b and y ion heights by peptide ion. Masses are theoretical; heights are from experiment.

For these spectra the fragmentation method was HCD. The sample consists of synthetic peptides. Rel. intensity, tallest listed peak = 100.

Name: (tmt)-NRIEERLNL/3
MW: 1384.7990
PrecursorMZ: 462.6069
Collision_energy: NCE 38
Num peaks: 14
132.102 48 y1
246.145 21 y2
250.661 100 b2 2+
307.203 17 b3 2+
344.213 45 b1
371.724 93 b4 2+
436.245 100 b5 2+
515.330 38 y4
521.804 7 y8 2+
570.838 31 b7 2+
644.373 55 y5
773.415 66 y6
871.484 10 b5
886.499 24 y7

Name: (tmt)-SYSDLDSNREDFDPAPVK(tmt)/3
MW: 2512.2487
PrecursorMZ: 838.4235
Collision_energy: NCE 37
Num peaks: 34
286.702 6 y3 2+
317.202 16 b1
376.276 55 y1
475.344 7 y2
480.266 8 b2
567.298 6 b3
572.397 85 y3
634.309 4 b9 2+
643.434 15 y4
682.325 44 b4
698.831 3 b10 2+
740.487 100 y5
756.344 34 b11 2+
758.901 1 y11 2+
795.409 10 b5
802.418 15 y12 2+
829.878 4 b12 2+
855.514 3 y6
887.392 94 b13 2+
910.436 37 b6
916.473 9 y14 2+
935.918 2 b14 2+
971.437 4 b15 2+
997.468 5 b7
1002.582 6 y7
1017.503 2 y16 2+
1019.963 1 b16 2+
1069.497 1 b17 2+
1099.034 1 y17 2+
1111.510 4 b8
1117.609 1 y8
1246.652 2 y9
1511.681 2 b11
1773.776 3 b13

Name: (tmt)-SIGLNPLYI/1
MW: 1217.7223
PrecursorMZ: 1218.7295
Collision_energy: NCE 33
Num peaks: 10
295.165 5 y2
317.202 16 b1
487.308 32 b3
505.302 6 y4
600.392 39 b4
619.345 1 y5
714.435 100 b5
811.488 14 b6
924.572 27 b7
1087.635 24 b8

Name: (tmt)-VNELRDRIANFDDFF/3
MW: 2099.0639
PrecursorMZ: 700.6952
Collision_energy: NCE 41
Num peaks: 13
166.086 78 y1
313.155 18 y2
329.239 36 b1
421.258 12 b5 2+
443.282 48 b2
478.772 25 b6 2+
556.822 8 b7 2+
572.324 100 b3
648.883 7 b9 2+
685.408 17 b4
836.952 16 b12 2+
894.466 26 b13 2+
956.536 8 b6

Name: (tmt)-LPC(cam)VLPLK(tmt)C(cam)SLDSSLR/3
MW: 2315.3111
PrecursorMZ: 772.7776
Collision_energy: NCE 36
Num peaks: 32
175.119 21 y1
288.203 2 y2
343.254 85 b1
375.235 1 y3
440.307 2 b2
462.267 54 y4
577.294 3 y5
600.338 11 b3
647.853 4 y9 2+
690.446 6 b8 2+
699.406 18 b4
752.921 34 y11 2+
770.461 2 b9 2+
777.410 5 y7
809.463 13 y12 2+
812.490 15 b5
813.977 2 b10 2+
858.998 5 y13 2+
870.519 1 b11 2+
928.033 22 b12 2+
937.441 9 y8
939.013 7 y14 2+
971.549 2 b13 2+
987.539 100 y15 2+
1015.065 5 b14 2+
1022.627 1 b7
1071.607 5 b15 2+
1294.699 4 y9
1407.783 2 y10
1504.835 23 y11
1617.920 3 y12
1716.988 1 y13

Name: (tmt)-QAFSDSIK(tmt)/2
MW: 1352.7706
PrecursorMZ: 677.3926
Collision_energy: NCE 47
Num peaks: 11
358.229 100 b1
376.276 56 y1
429.266 44 b2
489.360 9 y2
576.392 17 y3
663.366 5 b4
691.419 3 y4
778.393 23 b5
865.425 7 b6
925.519 3 y6
996.556 3 y7

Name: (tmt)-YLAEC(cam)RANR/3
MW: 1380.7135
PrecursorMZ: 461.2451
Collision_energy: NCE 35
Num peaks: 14
175.119 18 y1
258.654 2 y4 2+
289.162 4 y2
338.669 100 y5 2+
360.199 14 y3
393.234 18 b1
438.709 4 y7 2+
495.251 7 y8 2+
506.318 22 b2
511.768 5 b6 2+
547.287 2 b7 2+
577.355 20 b3
604.308 11 b8 2+
706.397 18 b4

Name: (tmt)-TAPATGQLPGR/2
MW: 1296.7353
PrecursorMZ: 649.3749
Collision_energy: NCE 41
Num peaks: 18
175.119 45 y1
232.140 3 y2
329.193 65 y3
331.218 100 b1
400.225 4 y8 2+
402.255 83 b2
442.277 16 y4
448.751 4 y9 2+
499.308 2 b3
570.345 37 b4
627.357 33 y6
671.393 22 b5
728.414 41 b6
799.442 15 y8
856.473 71 b7
896.495 100 y9
967.532 48 y10
969.557 15 b8